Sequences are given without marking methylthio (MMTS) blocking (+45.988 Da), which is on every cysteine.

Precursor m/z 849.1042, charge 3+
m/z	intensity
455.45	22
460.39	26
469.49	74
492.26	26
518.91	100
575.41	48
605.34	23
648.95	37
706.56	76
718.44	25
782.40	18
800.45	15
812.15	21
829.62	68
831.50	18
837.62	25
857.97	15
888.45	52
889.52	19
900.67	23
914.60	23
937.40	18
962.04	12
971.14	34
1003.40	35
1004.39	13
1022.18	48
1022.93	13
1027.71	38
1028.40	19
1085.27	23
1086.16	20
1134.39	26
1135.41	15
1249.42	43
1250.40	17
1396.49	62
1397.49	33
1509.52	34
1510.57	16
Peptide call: (+42.01)-ANFKPVTHVIFDMDGLLLDTEK [99%]
PTMs: acetylation on the N-terminus
Chemical formula: C116H181N27O35S
Theoretical neutral mass: 2544.2934 Da
Precursor mass error: -1.0 ppm
Bonds covered: 13 of 21
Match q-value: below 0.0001
Protein match: Pseudouridine-5'-phosphatase (BEMITA_LOCUS11758, A0A9P0AJV4)
Species: Bemisia tabaci
Order taken from the database: A1-K4, P5-H8, T20-K22
Annotated peaks:
b8^2: 469.49
y4: 492.26
b9^2: 518.91
b10^2: 575.41
y5: 605.34
b11^2: 648.95
b12^2: 706.56
y6 or y19-H2O^3: 718.44
b7-H2O: 782.40
b7 or b21^3: 800.45
b14^2: 829.62
y7: 831.50
b15^2: 857.97
y8: 888.45
y8+i: 889.52
b16^2: 914.60
b8: 937.40
b17-H2O^2: 962.04
b17^2: 971.14
y9: 1003.40
y9+i: 1004.39
y18^2: 1022.18
b18^2: 1027.71
b19^2: 1085.27
y10: 1134.39
y11: 1249.42
y11+i: 1250.40
y12: 1396.49
y12+i: 1397.49
y13: 1509.52
y13+i: 1510.57

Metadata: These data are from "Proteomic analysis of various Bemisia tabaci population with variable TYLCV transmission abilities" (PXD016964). The sample was taken from Bemisia tabaci. Experimental condition: material: whole adult insects; medium: cotton seedlings. The digesting enzyme was trypsin. Run on LTQ Orbitrap Velos. Fragment m/z values are accurate only to about 0.5.